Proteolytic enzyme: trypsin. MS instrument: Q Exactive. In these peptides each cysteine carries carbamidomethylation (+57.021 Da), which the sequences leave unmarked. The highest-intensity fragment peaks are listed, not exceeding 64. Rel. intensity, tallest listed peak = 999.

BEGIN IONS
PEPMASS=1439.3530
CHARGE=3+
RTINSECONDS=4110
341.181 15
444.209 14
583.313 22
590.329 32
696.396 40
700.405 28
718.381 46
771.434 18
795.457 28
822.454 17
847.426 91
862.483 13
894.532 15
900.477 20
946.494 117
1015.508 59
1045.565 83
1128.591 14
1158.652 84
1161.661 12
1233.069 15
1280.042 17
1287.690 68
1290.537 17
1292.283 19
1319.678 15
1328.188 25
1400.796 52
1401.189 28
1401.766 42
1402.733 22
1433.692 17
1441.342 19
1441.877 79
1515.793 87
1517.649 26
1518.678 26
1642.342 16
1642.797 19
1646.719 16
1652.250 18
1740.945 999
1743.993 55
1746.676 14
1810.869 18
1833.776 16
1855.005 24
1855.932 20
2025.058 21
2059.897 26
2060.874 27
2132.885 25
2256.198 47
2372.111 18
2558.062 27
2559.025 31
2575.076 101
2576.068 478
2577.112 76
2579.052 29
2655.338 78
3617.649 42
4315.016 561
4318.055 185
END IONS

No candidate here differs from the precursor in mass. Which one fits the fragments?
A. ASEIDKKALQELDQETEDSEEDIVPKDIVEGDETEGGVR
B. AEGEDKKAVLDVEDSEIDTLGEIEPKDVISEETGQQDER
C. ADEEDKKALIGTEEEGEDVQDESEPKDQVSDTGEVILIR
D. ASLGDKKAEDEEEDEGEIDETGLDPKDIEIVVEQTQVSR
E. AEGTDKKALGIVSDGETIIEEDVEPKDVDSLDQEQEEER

D

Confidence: confident, 99%
Fragment matches:
- 341.181: int(DPK)
- 444.209: b5
- 590.329: y5
- 696.396: int(PKDIEI)
- 700.405: b7
- 718.381: y6
- 771.434: b8
- 822.454: y14(2+)
- 847.426: y7
- 900.477: b9
- 946.494: y8
- 1015.508: b10
- 1045.565: y9
- 1128.591: y20(2+)
- 1158.652: y10
- 1280.042: b24-17(2+)
- 1287.690: y11
- 1400.796: y12
- 1433.692: precursor-17(3+)
- 1515.793: y13
- 1517.649: b14
- 1646.719: b15
- 1740.945: y15
- 2060.874: b19
- 2256.198: y20
- 2558.062: b24-18
- 2576.068: b24